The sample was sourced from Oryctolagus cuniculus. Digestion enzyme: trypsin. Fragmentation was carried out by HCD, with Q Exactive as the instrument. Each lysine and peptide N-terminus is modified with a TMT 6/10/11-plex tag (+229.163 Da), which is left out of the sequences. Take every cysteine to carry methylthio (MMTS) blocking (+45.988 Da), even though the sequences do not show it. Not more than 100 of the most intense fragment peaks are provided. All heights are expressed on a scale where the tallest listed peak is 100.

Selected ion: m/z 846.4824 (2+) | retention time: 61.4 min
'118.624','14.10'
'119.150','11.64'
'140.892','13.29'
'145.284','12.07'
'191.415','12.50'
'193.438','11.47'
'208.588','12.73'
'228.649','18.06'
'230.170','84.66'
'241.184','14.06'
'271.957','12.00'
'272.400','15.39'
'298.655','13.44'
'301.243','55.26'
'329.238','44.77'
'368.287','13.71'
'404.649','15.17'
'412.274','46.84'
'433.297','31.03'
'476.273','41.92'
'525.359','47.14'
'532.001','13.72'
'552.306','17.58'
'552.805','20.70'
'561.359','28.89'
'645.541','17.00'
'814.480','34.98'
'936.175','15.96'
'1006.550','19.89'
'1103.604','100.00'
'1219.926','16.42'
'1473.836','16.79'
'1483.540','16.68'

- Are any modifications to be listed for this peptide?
  Yes. Reportable: oxidation on M2.

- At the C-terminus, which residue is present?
  Lysine, written K.

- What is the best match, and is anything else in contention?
  - VM[Oxidation]LPPNSFQGK (0.99)

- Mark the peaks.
  230.170 intact tag, 301.243 a1, 329.238 b1, 412.274 b2-CH4SO, 433.297 y2, 476.273 b2, 525.359 b3-CH4SO, 552.306 y8++, 552.805 y8++ 13C, 561.359 y3, 814.480 precursor-CH4SO++, 1006.550 y7, 1103.604 y8